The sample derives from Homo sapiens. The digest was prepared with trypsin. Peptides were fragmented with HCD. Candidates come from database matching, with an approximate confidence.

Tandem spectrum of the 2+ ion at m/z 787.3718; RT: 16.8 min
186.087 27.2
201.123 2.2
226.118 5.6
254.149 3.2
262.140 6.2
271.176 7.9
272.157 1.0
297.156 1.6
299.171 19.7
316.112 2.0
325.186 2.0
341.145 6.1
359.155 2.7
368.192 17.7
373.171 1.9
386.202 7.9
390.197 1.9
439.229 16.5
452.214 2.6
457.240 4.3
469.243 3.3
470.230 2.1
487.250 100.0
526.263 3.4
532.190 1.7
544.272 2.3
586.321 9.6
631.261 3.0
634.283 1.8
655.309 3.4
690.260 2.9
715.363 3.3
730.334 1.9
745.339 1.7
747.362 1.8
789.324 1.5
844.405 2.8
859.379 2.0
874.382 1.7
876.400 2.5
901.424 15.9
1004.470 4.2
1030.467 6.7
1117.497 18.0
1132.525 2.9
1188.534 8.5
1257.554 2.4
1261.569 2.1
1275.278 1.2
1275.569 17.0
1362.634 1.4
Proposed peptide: [Carbamyl]-AALSASEGEEVPQDK
Assignment confidence: 99%
PTMs: carbamylation on the N-terminus | Formula: C64H104N18O28 | Precursor error: +1.5 ppm | Protein's organism: Homo sapiens | Neutral mass: 1572.729 Da | Residues the ladder does not order: A1-A2, D14-K15
Ion assignments:
186.087 27.2 [b2]
201.123 2.2 [internal-LS]
226.118 5.6 [internal-PQ]
254.149 3.2 [?]
262.140 6.2 [y2]
271.176 7.9 [a3]
272.157 1.0 [?]
297.156 1.6 [?]
299.171 19.7 [b3]
316.112 2.0 [internal-EGE]
325.186 2.0 [internal-VPQ]
341.145 6.1 [internal-PQD]
359.155 2.7 [?]
368.192 17.7 [b4-H2O]
373.171 1.9 [y3-NH3]
386.202 7.9 [b4]
390.197 1.9 [y3]
439.229 16.5 [b5-H2O]
452.214 2.6 [?]
457.240 4.3 [b5]
469.243 3.3 [y4-H2O]
470.230 2.1 [?]
487.250 100.0 [y4]
526.263 3.4 [b6-H2O]
532.190 1.7 [?]
544.272 2.3 [b6]
586.321 9.6 [y5]
631.261 3.0 [?]
634.283 1.8 [?]
655.309 3.4 [b7-H2O]
690.260 2.9 [?]
715.363 3.3 [y6]
730.334 1.9 [b8]
745.339 1.7 [?]
747.362 1.8 [?]
789.324 1.5 [?]
844.405 2.8 [y7]
859.379 2.0 [b9]
874.382 1.7 [?]
876.400 2.5 [?]
901.424 15.9 [y8]
1004.470 4.2 [?]
1030.467 6.7 [y9]
1117.497 18.0 [y10]
1132.525 2.9 [?]
1188.534 8.5 [y11]
1257.554 2.4 [y12-H2O]
1261.569 2.1 [?]
1275.278 1.2 [?]
1275.569 17.0 [y12]
1362.634 1.4 [?]